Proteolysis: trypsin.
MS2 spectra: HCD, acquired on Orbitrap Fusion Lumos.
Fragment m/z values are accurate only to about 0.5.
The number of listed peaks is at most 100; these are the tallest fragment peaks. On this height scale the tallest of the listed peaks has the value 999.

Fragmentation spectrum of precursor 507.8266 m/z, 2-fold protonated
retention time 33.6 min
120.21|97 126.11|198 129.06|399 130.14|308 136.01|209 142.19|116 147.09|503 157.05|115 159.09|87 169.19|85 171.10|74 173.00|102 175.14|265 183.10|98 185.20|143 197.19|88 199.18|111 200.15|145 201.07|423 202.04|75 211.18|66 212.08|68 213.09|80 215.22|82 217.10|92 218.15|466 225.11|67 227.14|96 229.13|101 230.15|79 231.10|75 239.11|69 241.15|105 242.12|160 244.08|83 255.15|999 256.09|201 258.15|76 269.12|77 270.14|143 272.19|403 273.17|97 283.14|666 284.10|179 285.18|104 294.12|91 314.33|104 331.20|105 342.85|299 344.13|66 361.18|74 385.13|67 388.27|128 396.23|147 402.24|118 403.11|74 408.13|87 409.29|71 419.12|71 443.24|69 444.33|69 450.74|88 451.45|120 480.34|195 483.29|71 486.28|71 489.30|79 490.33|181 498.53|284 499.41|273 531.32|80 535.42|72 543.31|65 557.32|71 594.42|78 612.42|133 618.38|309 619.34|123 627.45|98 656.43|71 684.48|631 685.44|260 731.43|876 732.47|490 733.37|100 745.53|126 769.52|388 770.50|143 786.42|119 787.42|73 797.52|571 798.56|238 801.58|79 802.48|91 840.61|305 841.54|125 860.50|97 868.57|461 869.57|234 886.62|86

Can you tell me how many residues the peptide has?
Length: 9 residues.

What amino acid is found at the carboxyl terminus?
It is lysine (K).

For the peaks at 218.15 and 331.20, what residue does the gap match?
Difference 113.05, in line with leucine or isoleucine (L/I) (residue mass 113.08).

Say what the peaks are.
{"147.09": "y1+", "218.15": "y2+", "331.20": "y3+", "388.27": "y4+", "535.42": "y5+", "745.53": "y7+", "270.14": "b2+", "480.34": "b4+", "627.45": "b5+", "684.48": "b6+", "797.52": "b7+", "868.57": "b8+", "200.15": "y2-H2O+", "242.12": "a2+", "656.43": "a6+", "129.06": "a1+ or y1-H2O+", "120.21": "imm. F", "685.44": "b6+ isotope", "798.56": "b7+ isotope", "869.57": "b8+ isotope"}

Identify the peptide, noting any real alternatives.
1. RLPLFGLAK - 99%

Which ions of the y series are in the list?
y1, y2, y3, y4, y5 and y7.